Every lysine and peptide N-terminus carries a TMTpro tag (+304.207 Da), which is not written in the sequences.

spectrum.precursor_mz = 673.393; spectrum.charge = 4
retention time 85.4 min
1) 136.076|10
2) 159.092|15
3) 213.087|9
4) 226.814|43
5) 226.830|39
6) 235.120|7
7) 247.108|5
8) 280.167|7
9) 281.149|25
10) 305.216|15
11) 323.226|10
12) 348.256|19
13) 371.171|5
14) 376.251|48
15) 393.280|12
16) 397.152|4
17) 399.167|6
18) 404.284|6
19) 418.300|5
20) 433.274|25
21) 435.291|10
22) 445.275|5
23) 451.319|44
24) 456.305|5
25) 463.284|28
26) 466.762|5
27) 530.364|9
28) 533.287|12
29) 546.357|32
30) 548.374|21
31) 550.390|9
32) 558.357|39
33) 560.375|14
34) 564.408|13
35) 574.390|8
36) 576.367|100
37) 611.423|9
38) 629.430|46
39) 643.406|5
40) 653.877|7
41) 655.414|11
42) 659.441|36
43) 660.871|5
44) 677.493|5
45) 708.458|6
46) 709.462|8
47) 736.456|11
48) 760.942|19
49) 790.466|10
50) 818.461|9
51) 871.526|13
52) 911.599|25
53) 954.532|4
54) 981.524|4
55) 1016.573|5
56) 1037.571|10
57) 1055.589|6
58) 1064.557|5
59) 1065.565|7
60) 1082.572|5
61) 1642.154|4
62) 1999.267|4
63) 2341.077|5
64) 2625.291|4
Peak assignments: 451.319: y1, 564.408: y2, 677.493: y3, 911.599: y5, 456.305: y5(2+), 653.877: y8(2+), 760.942: y10(2+), 1016.573: y14(2+), 433.274: b1, 546.357: b2, 659.441: b3, 871.526: b5, 399.167: PDW internal, 159.092: immonium W, 305.216: tag ion
Top candidate: QILPDWLTIEEHPHLLK
Conf.: very strong, 99%
Runners-up: none
Mods: only the fixed ones | Molecular formula: C114[13C]14H202N26[15N]4O32 | Calculated monoisotopic mass: 2689.5453 Da | Intensity explained: 28% | Bonds covered: 10 of 16 | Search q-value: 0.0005 | Measured neutral mass: 2689.543 Da | Order not fixed by the main ion series: P4-D5, W6-L7, T8-I9, E10-H12, P13-H14

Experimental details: The proteins underwent trypsin digestion. Acquisition was done on Orbitrap Fusion Lumos.